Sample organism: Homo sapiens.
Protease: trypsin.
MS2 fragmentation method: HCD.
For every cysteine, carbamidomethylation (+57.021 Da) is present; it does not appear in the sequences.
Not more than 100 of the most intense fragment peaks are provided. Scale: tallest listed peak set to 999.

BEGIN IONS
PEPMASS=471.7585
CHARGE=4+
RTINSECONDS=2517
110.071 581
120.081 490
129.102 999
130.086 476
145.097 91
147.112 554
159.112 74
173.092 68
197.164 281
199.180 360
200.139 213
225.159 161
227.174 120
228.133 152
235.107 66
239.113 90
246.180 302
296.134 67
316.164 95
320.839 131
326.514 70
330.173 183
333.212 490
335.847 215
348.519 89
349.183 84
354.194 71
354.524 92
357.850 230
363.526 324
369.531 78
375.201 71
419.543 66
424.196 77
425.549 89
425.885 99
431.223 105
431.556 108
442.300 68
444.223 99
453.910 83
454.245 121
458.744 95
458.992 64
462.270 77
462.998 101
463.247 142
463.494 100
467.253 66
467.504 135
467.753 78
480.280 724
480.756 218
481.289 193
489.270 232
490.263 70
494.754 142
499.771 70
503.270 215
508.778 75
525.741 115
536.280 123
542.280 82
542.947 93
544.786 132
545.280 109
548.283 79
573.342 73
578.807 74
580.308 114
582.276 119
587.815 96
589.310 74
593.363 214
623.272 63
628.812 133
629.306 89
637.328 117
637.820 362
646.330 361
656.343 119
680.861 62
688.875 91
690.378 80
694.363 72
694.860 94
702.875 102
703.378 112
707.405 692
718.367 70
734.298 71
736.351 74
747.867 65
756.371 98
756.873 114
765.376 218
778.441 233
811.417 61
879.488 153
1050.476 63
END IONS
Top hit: KLLSMHTGHTANIFSVK [0.99]
Modified residues: none | Theoretical neutral mass: 1883.0087 Da | Matched intensity: 70% | Bond coverage: 14 of 16 | Neutral mass: 1883.005 Da | Order not shown by the fragments: K1-L2, T7-G8
Peak assignments: {"y(1)": 147.112, "y(2)": 246.180, "y(3)": 333.212, "y(4)": 480.280, "y(5)": 593.363, "y(6)": 707.405, "y(7)": 778.441, "y(8)": 879.488, "y(9) 2+": 508.778, "y(11) 2+": 587.815, "y(12) 2+": 656.343, "y(14) 2+": 765.376, "y(15) 3+": 548.283, "b(4)": 442.300, "b(5)": 573.342, "b(9) 2+": 503.270, "b(9) 3+": 335.847, "b(10) 3+": 369.531, "b(11) 2+": 589.310, "b(12) 2+": 646.330, "b(12) 3+": 431.223, "b(13) 2+": 702.875, "y(1)-H2O": 129.102, "y(1)-NH3": 130.086, "y(4)-H2O": 462.270, "y(6)-NH3": 690.378, "y(9)-H2O 2+": 499.771, "y(11)-H2O 2+": 578.807, "y(14)-H2O 2+": 756.371, "y(14)-NH3 2+": 756.873, "b(2)-NH3": 225.159, "b(9)-NH3 2+": 494.754, "b(10)-H2O 2+": 544.786, "b(10)-NH3 2+": 545.280, "b(11)-H2O 2+": 580.308, "b(12)-H2O 2+": 637.328, "b(12)-NH3 2+": 637.820, "b(13)-NH3 2+": 694.363, "b(15)-NH3 2+": 811.417, "p-H2O 4+": 467.253, "p-NH3 4+": 467.504, "int. TA-CO": 145.097, "int. TA": 173.092, "int. LL-CO": 199.180, "int. NI-CO": 200.139, "int. LL": 227.174, "int. NI": 228.133, "int. FS": 235.107, "int. HT": 239.113, "int. HTG": 296.134, "int. NIF": 375.201, "imm(H)": 110.071, "imm(F)": 120.081, "b(12) 3+ isotope": 431.556, "p-NH3 4+ isotope": 467.753, "b(13)-NH3 2+ isotope": 694.860, "b(13) 2+ isotope": 703.378}